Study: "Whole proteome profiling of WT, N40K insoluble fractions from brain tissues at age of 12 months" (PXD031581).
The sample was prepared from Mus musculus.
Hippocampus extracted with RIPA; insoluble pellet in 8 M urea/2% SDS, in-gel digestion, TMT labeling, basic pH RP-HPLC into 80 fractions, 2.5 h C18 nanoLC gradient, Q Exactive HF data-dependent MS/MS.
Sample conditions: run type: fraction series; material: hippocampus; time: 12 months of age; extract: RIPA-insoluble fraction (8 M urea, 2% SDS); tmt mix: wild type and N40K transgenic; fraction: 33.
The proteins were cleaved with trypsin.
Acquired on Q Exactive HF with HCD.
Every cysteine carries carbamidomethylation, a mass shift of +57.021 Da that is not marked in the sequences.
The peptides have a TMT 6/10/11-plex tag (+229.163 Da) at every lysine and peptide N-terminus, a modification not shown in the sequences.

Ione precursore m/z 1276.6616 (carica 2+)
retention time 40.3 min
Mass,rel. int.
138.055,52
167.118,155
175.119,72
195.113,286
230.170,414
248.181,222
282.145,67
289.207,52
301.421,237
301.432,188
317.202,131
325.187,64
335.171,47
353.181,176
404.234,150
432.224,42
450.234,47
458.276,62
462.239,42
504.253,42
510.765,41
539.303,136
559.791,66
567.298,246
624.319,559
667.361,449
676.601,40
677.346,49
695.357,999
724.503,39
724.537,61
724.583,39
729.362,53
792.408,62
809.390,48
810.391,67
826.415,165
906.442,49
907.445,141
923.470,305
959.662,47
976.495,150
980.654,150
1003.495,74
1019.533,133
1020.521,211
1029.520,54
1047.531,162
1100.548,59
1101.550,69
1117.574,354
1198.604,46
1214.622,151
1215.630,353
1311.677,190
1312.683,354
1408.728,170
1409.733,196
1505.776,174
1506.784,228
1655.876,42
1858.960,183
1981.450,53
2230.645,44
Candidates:
1) SSYGAPPSAPPPPPPPPPQGGSQR (confidence 99%)
PTMs: only the fixed ones
Elemental formula: C112[13C]4H175N30[15N]O34
Monoisotopic mass: 2551.3022 Da
Precursor error: +2.5 ppm
Share of listed intensity explained: 72%
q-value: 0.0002
Neutral mass: 2551.309 Da
Order not shown by the fragments: P7-S8, P18-Q19, G20-Q23
Peak annotations: int. PP-28 (167.12) | y1 (175.12) | int. PP (195.11) | whole tag (230.17) | int. PPS (282.15) | a1 (289.21) | b1 (317.20) | int. APPS (353.18) | b2 (404.23) | int. PPSAP (450.23) | y5 (504.25) | a3 (539.30) | b3 (567.30) | b4 (624.32) | a5 (667.36) | b5-18 (677.35) | b5 (695.36) | y7 (729.36) | b6 (792.41) | y8-17 (809.39) | y8 (826.42) | y9-17 (906.44) | y9 (923.47) | b8 (976.50) | y10-17 (1003.50) | a9 (1019.53) | y10 (1020.52) | b9-18 (1029.52) | b9 (1047.53) | y11-17 (1100.55) | y11-17 M+1 (1101.55) | y11 (1117.57) | y12 (1214.62) | y13 (1311.68) | y14 (1408.73) | y14 M+1 (1409.73) | y15 (1505.78) | y15 M+1 (1506.78)